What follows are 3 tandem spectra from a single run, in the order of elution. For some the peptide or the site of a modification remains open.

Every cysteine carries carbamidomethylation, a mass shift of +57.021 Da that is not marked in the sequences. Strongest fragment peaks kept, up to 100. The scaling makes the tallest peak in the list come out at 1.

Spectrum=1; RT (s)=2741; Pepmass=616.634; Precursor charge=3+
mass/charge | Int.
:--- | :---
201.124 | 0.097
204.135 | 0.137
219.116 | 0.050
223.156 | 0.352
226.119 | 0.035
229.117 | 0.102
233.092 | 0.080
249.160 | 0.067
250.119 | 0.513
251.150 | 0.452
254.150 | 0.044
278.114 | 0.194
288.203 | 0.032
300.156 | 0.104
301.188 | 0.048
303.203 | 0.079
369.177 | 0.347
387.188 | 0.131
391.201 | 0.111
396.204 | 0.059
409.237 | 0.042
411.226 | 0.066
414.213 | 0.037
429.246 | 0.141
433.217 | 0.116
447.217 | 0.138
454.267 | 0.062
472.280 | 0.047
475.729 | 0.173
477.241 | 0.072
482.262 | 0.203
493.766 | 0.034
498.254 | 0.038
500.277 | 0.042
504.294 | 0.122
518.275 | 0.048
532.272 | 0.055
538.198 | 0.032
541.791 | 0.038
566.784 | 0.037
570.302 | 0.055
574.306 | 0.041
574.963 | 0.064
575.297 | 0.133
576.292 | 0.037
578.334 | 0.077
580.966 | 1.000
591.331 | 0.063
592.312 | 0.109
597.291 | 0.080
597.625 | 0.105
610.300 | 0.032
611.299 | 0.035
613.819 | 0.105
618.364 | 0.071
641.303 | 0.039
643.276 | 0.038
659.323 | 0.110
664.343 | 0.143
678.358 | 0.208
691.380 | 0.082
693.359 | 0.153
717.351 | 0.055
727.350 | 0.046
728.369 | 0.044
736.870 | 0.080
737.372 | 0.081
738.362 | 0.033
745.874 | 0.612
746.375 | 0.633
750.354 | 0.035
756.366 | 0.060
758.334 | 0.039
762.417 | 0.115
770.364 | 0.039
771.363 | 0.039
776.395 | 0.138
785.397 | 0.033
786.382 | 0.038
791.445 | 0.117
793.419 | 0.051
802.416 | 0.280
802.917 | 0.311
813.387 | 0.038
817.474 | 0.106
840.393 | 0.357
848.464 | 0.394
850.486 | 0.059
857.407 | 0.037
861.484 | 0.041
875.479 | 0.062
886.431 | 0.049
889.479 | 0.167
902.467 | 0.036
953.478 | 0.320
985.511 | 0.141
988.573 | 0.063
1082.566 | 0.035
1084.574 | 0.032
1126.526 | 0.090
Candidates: unknown

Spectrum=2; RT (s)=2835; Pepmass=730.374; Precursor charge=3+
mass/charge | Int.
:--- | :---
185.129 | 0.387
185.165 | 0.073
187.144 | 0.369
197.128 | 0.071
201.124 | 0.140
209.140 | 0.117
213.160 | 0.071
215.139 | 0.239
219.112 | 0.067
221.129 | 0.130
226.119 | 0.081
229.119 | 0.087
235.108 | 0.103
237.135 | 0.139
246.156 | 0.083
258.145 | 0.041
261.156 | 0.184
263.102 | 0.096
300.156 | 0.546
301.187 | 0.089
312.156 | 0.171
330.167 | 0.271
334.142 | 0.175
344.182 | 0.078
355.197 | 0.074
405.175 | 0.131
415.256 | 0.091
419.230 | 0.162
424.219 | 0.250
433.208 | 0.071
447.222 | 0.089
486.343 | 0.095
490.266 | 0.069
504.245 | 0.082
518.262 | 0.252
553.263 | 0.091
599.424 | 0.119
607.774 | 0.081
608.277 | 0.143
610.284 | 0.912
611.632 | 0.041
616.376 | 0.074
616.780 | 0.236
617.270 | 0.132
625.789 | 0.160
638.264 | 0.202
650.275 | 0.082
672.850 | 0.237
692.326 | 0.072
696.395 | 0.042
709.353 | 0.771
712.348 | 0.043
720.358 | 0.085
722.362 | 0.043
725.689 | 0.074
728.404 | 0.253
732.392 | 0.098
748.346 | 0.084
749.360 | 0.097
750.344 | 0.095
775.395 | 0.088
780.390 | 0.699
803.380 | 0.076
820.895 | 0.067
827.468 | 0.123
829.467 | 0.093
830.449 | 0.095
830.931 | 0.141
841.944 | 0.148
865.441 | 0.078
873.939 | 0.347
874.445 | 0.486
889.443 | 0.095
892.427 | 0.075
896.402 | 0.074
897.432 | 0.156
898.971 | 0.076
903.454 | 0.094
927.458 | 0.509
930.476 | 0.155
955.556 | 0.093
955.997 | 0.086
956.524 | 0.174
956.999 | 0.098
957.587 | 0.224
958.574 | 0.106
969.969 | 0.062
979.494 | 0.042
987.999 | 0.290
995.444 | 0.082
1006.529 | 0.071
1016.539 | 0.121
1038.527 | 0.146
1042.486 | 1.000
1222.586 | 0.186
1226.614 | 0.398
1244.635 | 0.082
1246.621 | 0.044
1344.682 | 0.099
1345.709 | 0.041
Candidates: none found

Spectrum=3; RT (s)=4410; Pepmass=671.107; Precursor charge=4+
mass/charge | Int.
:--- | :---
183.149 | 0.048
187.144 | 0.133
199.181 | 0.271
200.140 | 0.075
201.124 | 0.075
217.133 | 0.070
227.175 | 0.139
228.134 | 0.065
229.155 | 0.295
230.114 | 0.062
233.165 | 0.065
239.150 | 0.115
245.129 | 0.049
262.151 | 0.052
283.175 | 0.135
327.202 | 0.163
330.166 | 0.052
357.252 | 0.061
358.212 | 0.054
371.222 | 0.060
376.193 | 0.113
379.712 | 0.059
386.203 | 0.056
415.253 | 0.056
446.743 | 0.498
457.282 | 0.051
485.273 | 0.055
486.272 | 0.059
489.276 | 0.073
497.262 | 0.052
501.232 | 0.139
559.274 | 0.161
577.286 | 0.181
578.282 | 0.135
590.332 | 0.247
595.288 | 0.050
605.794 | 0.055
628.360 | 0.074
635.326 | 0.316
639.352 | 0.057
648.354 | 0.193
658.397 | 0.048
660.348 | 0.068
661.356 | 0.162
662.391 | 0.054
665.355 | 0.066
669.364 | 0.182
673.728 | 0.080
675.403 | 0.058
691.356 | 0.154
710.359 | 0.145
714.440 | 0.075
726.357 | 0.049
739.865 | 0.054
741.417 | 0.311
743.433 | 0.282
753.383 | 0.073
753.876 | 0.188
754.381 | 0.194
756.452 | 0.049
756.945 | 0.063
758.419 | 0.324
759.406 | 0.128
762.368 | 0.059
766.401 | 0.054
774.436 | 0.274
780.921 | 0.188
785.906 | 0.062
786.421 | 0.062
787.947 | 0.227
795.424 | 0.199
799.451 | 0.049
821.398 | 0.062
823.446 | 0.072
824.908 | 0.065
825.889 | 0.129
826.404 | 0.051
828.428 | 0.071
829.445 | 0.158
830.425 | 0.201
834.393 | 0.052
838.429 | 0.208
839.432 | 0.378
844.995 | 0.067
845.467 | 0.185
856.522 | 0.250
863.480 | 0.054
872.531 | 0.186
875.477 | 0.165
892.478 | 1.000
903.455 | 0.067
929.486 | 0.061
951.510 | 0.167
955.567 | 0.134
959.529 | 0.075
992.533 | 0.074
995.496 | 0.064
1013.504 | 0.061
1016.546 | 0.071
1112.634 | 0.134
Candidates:
#1 KVVDNTTAKEFADSLGIPFLETSAK, good
Molecular formula: C120H193N29O40; Bonds covered: 8 of 24; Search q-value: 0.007
Annotated peaks:
  200.140 y2-H2O
  201.124 y2-NH3
  358.212 internal IPF
  379.712 b7^2
  446.743 y8^2
  639.352 b6-H2O
  648.354 y6
  710.359 b13^2
  753.876 b14^2
  754.381 b14^2 iso1
  759.406 b21^3
  795.424 y7
  829.445 b8
  830.425 b16-NH3^2
  892.478 y8

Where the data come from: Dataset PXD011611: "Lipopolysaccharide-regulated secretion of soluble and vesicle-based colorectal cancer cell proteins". Taxon: Homo sapiens. Sample conditions: health: colorectal cancer. Cleaved with trypsin. Instrument used: Q Exactive. Fragmentation used: HCD.